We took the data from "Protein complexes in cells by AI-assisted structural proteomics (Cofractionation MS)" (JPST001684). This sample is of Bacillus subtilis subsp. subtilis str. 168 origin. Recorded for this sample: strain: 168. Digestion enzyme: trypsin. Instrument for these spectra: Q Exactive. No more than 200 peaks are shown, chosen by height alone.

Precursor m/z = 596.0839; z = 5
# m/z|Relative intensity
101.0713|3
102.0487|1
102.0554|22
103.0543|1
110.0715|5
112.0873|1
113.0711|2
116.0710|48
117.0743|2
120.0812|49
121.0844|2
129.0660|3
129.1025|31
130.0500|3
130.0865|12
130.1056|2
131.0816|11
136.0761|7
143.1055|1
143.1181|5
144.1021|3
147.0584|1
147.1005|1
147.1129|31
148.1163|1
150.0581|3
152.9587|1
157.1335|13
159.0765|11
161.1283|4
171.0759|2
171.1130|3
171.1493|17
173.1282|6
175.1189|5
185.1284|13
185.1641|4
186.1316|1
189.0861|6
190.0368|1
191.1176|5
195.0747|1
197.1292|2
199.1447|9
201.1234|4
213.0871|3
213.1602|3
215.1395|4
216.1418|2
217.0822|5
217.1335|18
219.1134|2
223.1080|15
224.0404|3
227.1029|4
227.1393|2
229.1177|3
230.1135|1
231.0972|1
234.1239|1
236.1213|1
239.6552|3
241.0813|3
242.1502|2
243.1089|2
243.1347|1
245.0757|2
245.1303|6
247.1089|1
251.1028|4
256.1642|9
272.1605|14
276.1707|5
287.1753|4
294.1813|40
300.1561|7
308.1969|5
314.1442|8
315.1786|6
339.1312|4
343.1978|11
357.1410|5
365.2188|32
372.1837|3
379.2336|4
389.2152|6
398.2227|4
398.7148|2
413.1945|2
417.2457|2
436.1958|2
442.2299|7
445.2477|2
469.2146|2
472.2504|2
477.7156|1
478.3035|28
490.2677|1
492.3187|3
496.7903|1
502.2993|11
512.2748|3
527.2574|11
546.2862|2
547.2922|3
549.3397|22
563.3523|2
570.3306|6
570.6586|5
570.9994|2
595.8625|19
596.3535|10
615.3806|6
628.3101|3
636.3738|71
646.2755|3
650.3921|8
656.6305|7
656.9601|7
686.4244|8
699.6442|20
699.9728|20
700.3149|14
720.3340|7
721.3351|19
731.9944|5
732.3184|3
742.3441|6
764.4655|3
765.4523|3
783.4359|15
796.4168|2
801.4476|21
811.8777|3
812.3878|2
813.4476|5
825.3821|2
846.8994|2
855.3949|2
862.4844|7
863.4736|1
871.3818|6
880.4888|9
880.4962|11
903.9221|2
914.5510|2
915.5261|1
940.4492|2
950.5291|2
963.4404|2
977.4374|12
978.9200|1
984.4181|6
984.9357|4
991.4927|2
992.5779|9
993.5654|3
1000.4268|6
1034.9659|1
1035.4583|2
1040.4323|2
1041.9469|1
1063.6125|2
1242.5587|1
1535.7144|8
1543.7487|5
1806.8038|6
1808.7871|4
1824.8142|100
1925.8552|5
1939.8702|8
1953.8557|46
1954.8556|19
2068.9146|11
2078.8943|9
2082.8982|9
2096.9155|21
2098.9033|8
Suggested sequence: GTRPDTNEEIERHSSDEE[+14.0157]PFSALAFK
Estimated probability: 80%
Lower-ranked matches: GTRPDTNEEIERHSSDE[+14.0157]EPFSALAFK (5%); anything else (15%)
Precursor neutral mass: 2975.383 Da
Assigned peaks, taking the likeliest candidate:
E immonium	102.0554
H immonium	110.0715
R-NH3 immonium	112.0873
F immonium	120.0812
F immonium isotope	121.0844
y1-H2O	129.1025
y1-NH3	130.0865
y1-H2O isotope	130.1056
a2	131.0816
y1	147.1129
y1 isotope	148.1163
int. AL-CO	157.1335
b2	159.0765
int. AL	185.1284
int. AL isotope	186.1316
int. DT-CO	189.0861
int. AF-CO	191.1176
int. PD	213.0871
int. EI-CO	215.1395
int. DT	217.0822
int. PF-CO	217.1335
int. AF	219.1134
y4++	239.6552
int. EI	243.1347
int. DE	245.0757
int. PF	245.1303
int. ALA	256.1642
int. SAL	272.1605
y2-H2O	276.1707
y2	294.1813
b3	315.1786
int. SALA	343.1978
y3	365.2188
b8++	436.1958
y4	478.3035
y9++	512.2748
b5	527.2574
y5	549.3397
b6	628.3101
y6	636.3738
b18+++	699.6442
b18+++ isotope	699.9728
b19+++	731.9944
b7	742.3441
y7	783.4359
b14++	811.8777
b15++	855.3949
y8-H2O	862.4844
y8-NH3	863.4736
y8	880.4962
b17++	977.4374
b9	1000.4268
b11	1242.5587
b13	1535.7144
b16-H2O	1806.8038
b16	1824.8142
a17	1925.8552
b17	1953.8557
b17 isotope	1954.8556
a18	2068.9146
b18-H2O	2078.8943
b18	2096.9155